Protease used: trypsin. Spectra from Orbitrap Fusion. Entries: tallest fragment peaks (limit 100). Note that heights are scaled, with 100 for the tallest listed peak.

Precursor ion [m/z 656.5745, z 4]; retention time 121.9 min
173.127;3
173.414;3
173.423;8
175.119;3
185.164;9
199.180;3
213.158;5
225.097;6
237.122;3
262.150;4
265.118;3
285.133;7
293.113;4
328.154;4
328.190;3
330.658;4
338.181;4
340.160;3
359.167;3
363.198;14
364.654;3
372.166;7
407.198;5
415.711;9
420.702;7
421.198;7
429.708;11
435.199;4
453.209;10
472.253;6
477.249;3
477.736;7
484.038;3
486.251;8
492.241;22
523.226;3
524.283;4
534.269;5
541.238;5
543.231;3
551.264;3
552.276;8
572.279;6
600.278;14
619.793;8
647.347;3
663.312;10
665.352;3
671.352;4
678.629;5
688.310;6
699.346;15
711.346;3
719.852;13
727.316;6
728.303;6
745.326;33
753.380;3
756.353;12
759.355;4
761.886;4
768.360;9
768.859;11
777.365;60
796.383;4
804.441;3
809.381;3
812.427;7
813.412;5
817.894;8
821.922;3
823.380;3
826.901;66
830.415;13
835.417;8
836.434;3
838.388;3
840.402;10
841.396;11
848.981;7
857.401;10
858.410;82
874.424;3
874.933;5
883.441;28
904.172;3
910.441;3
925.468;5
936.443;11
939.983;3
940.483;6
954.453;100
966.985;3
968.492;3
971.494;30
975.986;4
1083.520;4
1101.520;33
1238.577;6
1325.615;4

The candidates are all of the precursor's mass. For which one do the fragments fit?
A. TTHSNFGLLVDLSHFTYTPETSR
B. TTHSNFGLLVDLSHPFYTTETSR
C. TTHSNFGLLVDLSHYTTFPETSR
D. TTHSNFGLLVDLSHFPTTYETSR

The peptide is TTHSNFGLLVDLSHFPTTYETSR (D). Number of matched b and y ions: 29 for A, 27 for B, 26 for C and 31 for D.

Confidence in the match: very high, 99%
What each peak is:
y1: 175.119
y2: 262.150
y3: 363.198
y4: 492.241
y5^2: 328.154
y6: 756.353
y7: 857.401
y8: 954.453
y9: 1101.520
y9^2: 551.264
y10: 1238.577
y10^2: 619.793
y11: 1325.615
y11^2: 663.312
y12^2: 719.852
y13^2: 777.365
y14^2: 826.901
y15^2: 883.441
y16^2: 939.983
y17^2: 968.492
b3: 340.160
b5: 541.238
b6: 688.310
b7: 745.326
b8: 858.410
b8^2: 429.708
b9: 971.494
b9^2: 486.251
b14^2: 761.886
b15^2: 835.417
b19^3: 711.346
y8-18: 936.443
y9-18: 1083.520
y13-18^2: 768.360
y13-17^2: 768.859
y14-18^2: 817.894
b5-18: 523.226
b7-18: 727.316
b7-17: 728.303
b7-17^2: 364.654
b8-18: 840.402
b8-18^2: 420.702
b8-17^2: 421.198
b9-18^2: 477.249
b14-17^2: 753.380
b16-18^2: 874.933
b17-18^2: 925.468
b18-18^2: 975.986
a8: 830.415
int. LV-28: 185.164
int. LV: 213.158
int. HS: 225.097
int. TY-28: 237.122
int. TY: 265.118
int. HF: 285.133
int. YE: 293.113
int. LSH: 338.181
int. SHF: 372.166
int. DLSH: 453.209
y16^2+i: 940.483